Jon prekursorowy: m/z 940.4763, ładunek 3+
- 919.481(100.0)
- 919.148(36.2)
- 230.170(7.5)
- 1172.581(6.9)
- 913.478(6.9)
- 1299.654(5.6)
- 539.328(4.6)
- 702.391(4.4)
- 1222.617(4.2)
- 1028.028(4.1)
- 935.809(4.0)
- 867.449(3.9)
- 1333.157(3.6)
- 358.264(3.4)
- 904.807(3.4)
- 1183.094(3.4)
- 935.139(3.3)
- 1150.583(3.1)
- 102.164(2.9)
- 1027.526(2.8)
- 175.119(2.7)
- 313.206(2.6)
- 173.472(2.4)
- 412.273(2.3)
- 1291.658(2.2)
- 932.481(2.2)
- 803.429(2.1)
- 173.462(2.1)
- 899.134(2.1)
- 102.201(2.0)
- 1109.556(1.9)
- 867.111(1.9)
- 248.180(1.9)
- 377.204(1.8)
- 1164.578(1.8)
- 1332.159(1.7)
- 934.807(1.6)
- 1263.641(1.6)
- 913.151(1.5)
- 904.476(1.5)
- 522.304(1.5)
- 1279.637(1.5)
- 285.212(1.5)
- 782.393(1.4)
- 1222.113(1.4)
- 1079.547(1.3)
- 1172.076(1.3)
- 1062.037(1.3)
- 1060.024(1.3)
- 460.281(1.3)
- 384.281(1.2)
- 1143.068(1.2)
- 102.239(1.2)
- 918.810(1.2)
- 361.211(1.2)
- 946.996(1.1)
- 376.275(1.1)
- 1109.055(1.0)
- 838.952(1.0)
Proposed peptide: (+229.16)-M(+15.99)VPTK(+229.16)PMC(+57.02)VEAFTEYPPLGR + a sodium ion in place of a proton (+21.982 Da) (site open)
Chance of being right: 0.35
Measured neutral mass: 2818.407 Da
Assignments:
- y1, 175.119
- y5, 539.328
- y6, 702.391
- y8, 932.481
- y9, 1079.547
- y10, 1150.583
- y18++, 1172.581
- y19++, 1222.113
- b1, 377.204
- y5-NH3, 522.304
- b2-CH4SO, 412.273
- p-CH4SO+++, 919.148
- p-NH3+++, 934.807
- whole tag, 230.170
- p-CH4SO+++ isotope, 919.481
- p-NH3+++ isotope, 935.139

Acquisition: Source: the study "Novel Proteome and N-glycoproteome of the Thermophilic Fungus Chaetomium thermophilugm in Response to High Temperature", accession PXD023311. The sample originates from Thermochaetoides thermophila. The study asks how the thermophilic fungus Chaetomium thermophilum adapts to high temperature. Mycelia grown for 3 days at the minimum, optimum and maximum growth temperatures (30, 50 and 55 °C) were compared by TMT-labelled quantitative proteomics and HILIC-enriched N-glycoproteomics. Experimental condition: strain: CGMCC 3.17990; material: mycelium; medium: CCM medium; time: 3 days growth; temperature: 30, 50 and 55 °C mixed in one TMT set; fraction: 16. The protease here was trypsin. Instrument and fragmentation method: Q Exactive Plus, HCD.